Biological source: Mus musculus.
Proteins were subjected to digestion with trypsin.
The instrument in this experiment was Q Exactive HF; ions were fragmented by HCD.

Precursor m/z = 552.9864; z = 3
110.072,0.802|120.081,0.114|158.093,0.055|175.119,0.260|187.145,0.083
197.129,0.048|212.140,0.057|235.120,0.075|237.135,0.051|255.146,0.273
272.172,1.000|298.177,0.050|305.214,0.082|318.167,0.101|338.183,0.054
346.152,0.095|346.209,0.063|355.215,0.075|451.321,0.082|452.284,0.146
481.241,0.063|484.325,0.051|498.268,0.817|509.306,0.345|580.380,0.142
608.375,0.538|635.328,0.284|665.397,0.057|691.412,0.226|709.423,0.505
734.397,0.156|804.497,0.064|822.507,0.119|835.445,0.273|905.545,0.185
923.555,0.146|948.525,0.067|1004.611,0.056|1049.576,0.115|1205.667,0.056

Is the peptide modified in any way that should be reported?
Yes, list a TMTpro tag on the N-terminus.

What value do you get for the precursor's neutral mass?
Neutral mass = 3 × (m/z − 1.00728) = 1655.937 Da.

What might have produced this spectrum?
  (tmtpro)-FGVTITVHPEPR (confident)

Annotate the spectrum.
272.172 y2
498.268 y4
110.072 Imm-H
608.375 b3
709.423 b4
509.306 b2
635.328 y5
835.445 y7
255.146 y2-NH3
175.119 y1
691.412 b4-H2O
905.545 b6-H2O
734.397 y6
452.284 b1
923.555 b6
580.380 a3
822.507 b5
1049.576 y9
120.081 Imm-F
318.167 y5++
305.214 intact tag
235.120 int HP
948.525 y8
804.497 b5-H2O
481.241 y4-NH3
1205.667 y11
1004.611 b7-H2O
158.093 y1-NH3
338.183 int TVH
237.135 int VH

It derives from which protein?
Titin (Ttn, A2ASS6), residues 33497 to 33508.

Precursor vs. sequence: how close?
The calculated value is m/z 552.9846, and the resulting error is +3.2 ppm.